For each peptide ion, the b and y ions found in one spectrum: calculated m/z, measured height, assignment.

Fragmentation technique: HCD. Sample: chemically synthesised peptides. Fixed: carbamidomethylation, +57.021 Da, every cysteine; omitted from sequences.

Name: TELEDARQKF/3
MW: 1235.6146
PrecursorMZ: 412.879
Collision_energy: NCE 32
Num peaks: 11
166.086 999 y1
231.098 559 b2
294.181 190 y2
325.193 340 y5^2+
382.706 100 y6^2+
447.227 200 y7^2+
503.769 320 y8^2+
578.341 100 y4
649.378 619 y5
764.405 989 y6
893.448 709 y7

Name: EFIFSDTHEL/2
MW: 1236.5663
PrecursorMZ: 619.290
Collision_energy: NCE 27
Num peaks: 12
132.102 180 y1
277.118 639 b2
390.202 120 b3
398.203 150 y3
424.693 90 y7^2+
481.235 30 y8^2+
499.251 140 y4
554.769 30 y9^2+
614.278 150 y5
701.310 739 y6
848.378 999 y7
961.463 350 y8

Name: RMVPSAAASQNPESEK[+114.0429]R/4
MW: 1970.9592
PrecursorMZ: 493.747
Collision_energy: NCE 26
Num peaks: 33
175.119 50 y1
242.639 30 b4^2+
286.155 50 b5^2+
288.149 40 b2
317.169 20 y4^2+
321.673 60 b6^2+
357.192 180 b7^2+
387.217 529 b3
392.710 70 b8^2+
396.858 30 y9^3+
417.257 80 y2
420.537 40 y10^3+
430.217 450 y6^2+
436.226 30 b9^2+
444.216 60 y11^3+
487.239 300 y7^2+
529.257 40 y14^3+
546.299 60 y3
551.268 130 y8^2+
557.277 50 b11^2+
571.302 440 b5
594.784 599 y9^2+
630.302 649 y10^2+
633.331 450 y4
642.339 999 b6
665.821 529 y11^2+
701.339 150 y12^2+
713.376 340 b7
744.856 70 y13^2+
762.374 80 y5
784.413 60 b8
859.427 679 y6
973.470 250 y7

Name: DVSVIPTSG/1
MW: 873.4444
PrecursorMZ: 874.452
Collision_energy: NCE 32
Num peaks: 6
215.103 276 b2
264.119 92 y3
302.135 302 b3
361.172 999 y4
401.203 329 b4
474.256 158 y5

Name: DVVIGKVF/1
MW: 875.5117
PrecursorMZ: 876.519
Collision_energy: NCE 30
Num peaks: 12
166.086 20 y1
215.103 380 b2
265.155 70 y2
314.171 999 b3
393.250 170 y3
427.255 230 b4
450.271 250 y4
484.277 150 b5
563.355 130 y5
612.372 80 b6
662.424 50 y6
711.440 549 b7

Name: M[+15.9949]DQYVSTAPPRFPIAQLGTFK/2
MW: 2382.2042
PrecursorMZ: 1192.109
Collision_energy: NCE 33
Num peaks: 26
147.113 138 y1
263.070 202 b2
294.181 319 y2
391.128 521 b3
395.229 159 y3
452.250 298 y4
554.192 404 b4
565.334 234 y5
653.260 128 b5
693.393 117 y6
736.425 138 y13^2+
764.430 191 y7
771.943 74 y14^2+
822.467 42 y15^2+
865.983 96 y16^2+
915.517 53 y17^2+
974.567 106 y9
1061.078 191 y19^2+
1277.736 53 y11
1374.789 106 y12
1471.842 999 y13
1542.879 181 y14
1643.927 117 y15
1730.959 351 y16
1830.027 106 y17
1993.091 53 y18

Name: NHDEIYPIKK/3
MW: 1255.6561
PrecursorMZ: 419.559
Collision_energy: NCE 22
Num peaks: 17
147.113 20 y1
243.176 360 y4^2+
252.109 60 b2
275.208 80 y2
305.135 10 b5^2+
324.708 140 y5^2+
367.136 20 b3
381.250 20 y6^2+
386.667 30 b6^2+
388.292 50 y3
485.345 999 y4
496.179 290 b4
503.284 40 y8^2+
571.814 10 y9^2+
609.263 709 b5
648.408 90 y5
772.326 70 b6

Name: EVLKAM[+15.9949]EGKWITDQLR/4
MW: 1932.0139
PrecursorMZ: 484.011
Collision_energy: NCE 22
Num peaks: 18
175.119 20 y1
208.634 10 y3^2+
229.118 20 b2
266.148 30 y4^2+
288.203 80 y2
316.672 70 y5^2+
416.262 150 y3
464.903 30 y11^3+
466.253 10 y7^2+
488.582 170 y12^3+
531.289 999 y4
558.812 60 y9^2+
568.975 969 y14^3+
601.998 30 y15^3+
623.333 100 y10^2+
632.336 160 y5
732.369 40 y12^2+
759.387 20 b13^2+

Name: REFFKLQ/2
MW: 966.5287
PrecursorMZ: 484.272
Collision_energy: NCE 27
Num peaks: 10
147.076 999 y1
260.160 410 y2
286.151 40 b2
354.695 50 b5^2+
388.255 60 y3
411.237 420 b6^2+
433.219 70 b3
580.288 390 b4
708.383 979 b5
821.467 709 b6

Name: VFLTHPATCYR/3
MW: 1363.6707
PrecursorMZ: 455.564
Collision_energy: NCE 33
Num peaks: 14
175.119 50 y1
247.144 50 b2
338.182 20 y2
384.179 100 y6^2+
452.708 150 y7^2+
498.213 20 y3
503.232 30 y8^2+
559.774 60 y9^2+
599.261 60 y4
633.308 80 y10^2+
670.298 90 y5
767.350 999 y6
904.409 60 y7
1005.457 50 y8

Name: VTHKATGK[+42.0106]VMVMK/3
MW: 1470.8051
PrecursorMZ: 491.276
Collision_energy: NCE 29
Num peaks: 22
147.113 400 y1
201.123 270 b2
278.153 260 y2
338.182 20 b3
377.222 120 y3
433.248 210 b8^2+
482.782 250 b9^2+
508.262 210 y4
548.303 230 b10^2+
567.822 210 y10^2+
597.837 80 b11^2+
607.331 330 y5
636.352 999 y11^2+
686.876 629 y12^2+
777.436 30 y6
834.458 40 y7
865.489 40 b8
935.505 70 y8
964.557 40 b9
1006.542 240 y9
1095.598 30 b10
1134.637 100 y10

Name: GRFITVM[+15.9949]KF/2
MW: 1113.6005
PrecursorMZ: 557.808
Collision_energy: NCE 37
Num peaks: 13
166.086 290 y1
214.130 120 b2
288.169 20 b5^2+
294.181 370 y2
337.703 20 b6^2+
361.198 90 b3
441.217 80 y3
474.282 180 b4
575.330 599 b5
641.333 20 y5
674.398 999 b6
821.434 340 b7
949.529 20 b8

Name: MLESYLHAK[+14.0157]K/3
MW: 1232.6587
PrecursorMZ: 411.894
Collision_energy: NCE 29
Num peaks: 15
147.113 130 y1
245.132 230 b2
249.163 230 y4^2+
289.223 270 y2
305.705 150 y5^2+
360.261 529 y3
387.237 220 y6^2+
430.753 819 y7^2+
495.274 889 y8^2+
497.319 999 y4
551.816 899 y9^2+
610.404 589 y5
773.467 350 y6
860.499 849 y7
989.541 210 y8